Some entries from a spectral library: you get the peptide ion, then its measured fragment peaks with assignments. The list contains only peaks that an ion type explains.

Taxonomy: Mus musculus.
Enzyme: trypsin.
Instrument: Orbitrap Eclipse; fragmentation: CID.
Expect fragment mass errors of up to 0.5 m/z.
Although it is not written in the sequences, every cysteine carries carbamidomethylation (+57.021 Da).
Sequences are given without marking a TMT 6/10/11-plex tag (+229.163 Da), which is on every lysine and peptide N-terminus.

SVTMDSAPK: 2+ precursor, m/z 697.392
(317.29, 13.9) = b1, (376.22, 15.4) = y1, (416.18, 8.3) = b2, (473.31, 72.9) = y2, (517.18, 11.5) = b3, (544.23, 8.5) = y3, (631.34, 87.8) = y4, (632.53, 4.8) = y4 isotope, (648.38, 8.4) = b4, (688.44, 100.0) = p-H2O++
(746.35, 10.7) = y5, (763.32, 89.0) = b5, (850.22, 16.3) = b6, (877.42, 10.4) = y6, (903.37, 10.1) = b7-H2O, (921.33, 35.6) = b7, (978.43, 23.2) = y7, (979.30, 5.9) = y7 isotope, (1018.38, 4.9) = b8, (1077.49, 11.5) = y8
Confidence: very high